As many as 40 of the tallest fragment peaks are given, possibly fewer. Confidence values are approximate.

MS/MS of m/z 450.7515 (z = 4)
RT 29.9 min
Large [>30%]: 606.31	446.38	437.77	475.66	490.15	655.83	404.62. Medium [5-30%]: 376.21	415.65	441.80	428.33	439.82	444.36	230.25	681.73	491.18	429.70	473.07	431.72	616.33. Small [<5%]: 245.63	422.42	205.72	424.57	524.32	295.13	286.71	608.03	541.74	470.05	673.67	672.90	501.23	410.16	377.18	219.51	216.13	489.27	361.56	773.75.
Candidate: (tmt)-AHMDRLEEVNK(tmt)
Probability: 98%
Modifications: a TMT 6/10/11-plex tag on the N-terminus and a TMT 6/10/11-plex tag on K11
Formula: C71[13C]8H132N20[15N]2O23S
Calculated mass: 1798.9765 Da
Bond coverage: 6 of 10
Neutral mass: 1798.977 Da
Peak labels: y1+ at 376.21, y1+ M+1 at 377.18, b8+++ at 404.62, a2+ at 410.16, y5-NH3++ or y5-H2O++ at 415.65, b9+++ at 437.77, p-H2O++++ at 446.38, b10+++ at 475.66, y2+ at 490.15, y2+ M+1 at 491.18, b7++ at 541.74, b8++ at 606.31, y8++ at 616.33, b9++ at 655.83, y9++ at 681.73

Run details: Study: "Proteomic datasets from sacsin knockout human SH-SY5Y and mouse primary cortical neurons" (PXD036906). Material from Mus musculus was analysed. Digested with trypsin. These are CID spectra. MS2 resolution: low (0.5 m/z tolerance).